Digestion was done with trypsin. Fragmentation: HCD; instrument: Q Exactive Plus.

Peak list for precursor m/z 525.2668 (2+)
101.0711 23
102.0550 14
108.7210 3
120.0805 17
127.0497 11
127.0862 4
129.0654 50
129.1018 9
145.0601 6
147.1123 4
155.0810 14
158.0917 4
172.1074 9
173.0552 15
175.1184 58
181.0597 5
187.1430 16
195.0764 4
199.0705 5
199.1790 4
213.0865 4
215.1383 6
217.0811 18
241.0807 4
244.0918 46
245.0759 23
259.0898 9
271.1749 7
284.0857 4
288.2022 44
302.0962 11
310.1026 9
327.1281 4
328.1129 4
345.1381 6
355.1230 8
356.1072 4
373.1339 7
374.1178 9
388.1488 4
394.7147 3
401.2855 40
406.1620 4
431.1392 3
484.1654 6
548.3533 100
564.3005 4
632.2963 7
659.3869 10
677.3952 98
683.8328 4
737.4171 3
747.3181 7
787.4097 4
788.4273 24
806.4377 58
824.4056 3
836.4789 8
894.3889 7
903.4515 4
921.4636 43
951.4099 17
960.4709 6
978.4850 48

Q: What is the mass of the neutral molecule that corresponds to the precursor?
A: The calculation (m/z − 1.00728) × 2 returns 1048.519 Da.

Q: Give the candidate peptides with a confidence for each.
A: AGDEEFLLR, probability 0.99

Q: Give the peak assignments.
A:
m/z 548.3533: y4
m/z 677.3952: y5
m/z 175.1184: y1
m/z 806.4377: y6
m/z 129.0654: b2
m/z 978.4850: y8
m/z 244.0918: b3
m/z 288.2022: y2
m/z 921.4636: y7
m/z 401.2855: y3
m/z 788.4273: y6-H2O
m/z 245.0759: int. DE
m/z 101.0711: a2
m/z 217.0811: int. DE-CO
m/z 120.0805: immonium F
m/z 173.0552: int. GD
m/z 102.0550: immonium E
m/z 302.0962: int. GDE
m/z 659.3869: y5-H2O
m/z 259.0898: int. EE
m/z 374.1178: int. DEE
m/z 355.1230: b4-H2O
m/z 271.1749: y2-NH3
m/z 373.1339: b4
m/z 345.1381: a4
m/z 484.1654: b5-H2O
m/z 960.4709: y8-H2O
m/z 145.0601: int. GD-CO
m/z 241.0807: int. EE-H2O
m/z 903.4515: y7-H2O
m/z 284.0857: int. GDE-H2O
m/z 406.1620: int. EEF
m/z 388.1488: int. EEF-H2O
m/z 158.0917: y1-NH3
m/z 356.1072: int. DEE-H2O
m/z 394.7147: y6-H2O^2+
m/z 431.1392: int. GDEE

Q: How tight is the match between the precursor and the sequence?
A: The error is +0.1 ppm, given a calculated m/z of 525.2667.

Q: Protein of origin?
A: glycerol kinase (AXG93_3271s1040, A0A176VPF7), residues 412 to 420; it is shared, with other genes numbering 1.

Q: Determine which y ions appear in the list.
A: y1, y2, y3, y4, y5, y6, y7 and y8.

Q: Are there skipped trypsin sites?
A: Missed sites: 0.